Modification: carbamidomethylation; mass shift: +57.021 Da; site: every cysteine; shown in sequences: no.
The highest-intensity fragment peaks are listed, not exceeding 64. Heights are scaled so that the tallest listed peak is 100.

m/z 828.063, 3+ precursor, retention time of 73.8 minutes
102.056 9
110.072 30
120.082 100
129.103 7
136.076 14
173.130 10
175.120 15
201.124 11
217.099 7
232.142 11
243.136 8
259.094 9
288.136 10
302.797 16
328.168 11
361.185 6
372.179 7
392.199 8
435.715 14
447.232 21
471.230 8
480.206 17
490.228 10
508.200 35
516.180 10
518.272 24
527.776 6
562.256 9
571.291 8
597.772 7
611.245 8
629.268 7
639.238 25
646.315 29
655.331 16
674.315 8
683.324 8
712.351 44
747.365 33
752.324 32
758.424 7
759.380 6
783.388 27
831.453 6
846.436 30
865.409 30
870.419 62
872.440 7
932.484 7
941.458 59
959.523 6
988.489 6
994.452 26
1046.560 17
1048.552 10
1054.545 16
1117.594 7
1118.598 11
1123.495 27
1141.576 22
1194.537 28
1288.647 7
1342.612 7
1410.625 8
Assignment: [-17.0265]-QQMHMLLEEAFSLASAGHAGQSR [firm, 99%]
Mods: cyclisation to pyroglutamate on the N-terminus
Explained intensity: 73%
Backbone bonds with an ion: 17 of 22
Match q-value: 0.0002
Peak labels:
120.082 imm F
870.419 y9+
941.458 y10+
712.351 y7+
508.200 b4+
752.324 b6+
110.072 imm H
865.409 b7+
1194.537 b10+
783.388 y8+
1123.495 b9+
994.452 b8+
639.238 b5+
518.272 y5+
1141.576 y12+
447.232 y4+
480.206 a4+
1054.545 y11+
655.331 y6+
175.120 y1+
435.715 y9++
328.168 y6++
201.124 SL internal
173.130 SL-CO internal
259.094 EE internal
562.256 b9++
102.056 imm E
1410.625 b12-H2O+
392.199 y8++
571.291 y12++
611.245 a5+
471.230 y10++
243.136 LE internal
372.179 LEE internal
1288.647 y13+
597.772 b10++
527.776 y11++
Likely interfering peptide: QAADM[+15.9949]ILLDDNFASIVTGVEEGR [z=3] - y2+ 232.142, y3+ 361.185, y4+ 490.228, y6+ 646.315, y7+ 747.365, y8+ 846.436, y9+ 959.523, y11+ 1117.594

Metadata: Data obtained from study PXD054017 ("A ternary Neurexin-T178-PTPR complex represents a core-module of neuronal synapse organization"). Species listed for the study: Mus musculus and Rattus norvegicus. Digestion: trypsin. Fragmentation | HCD.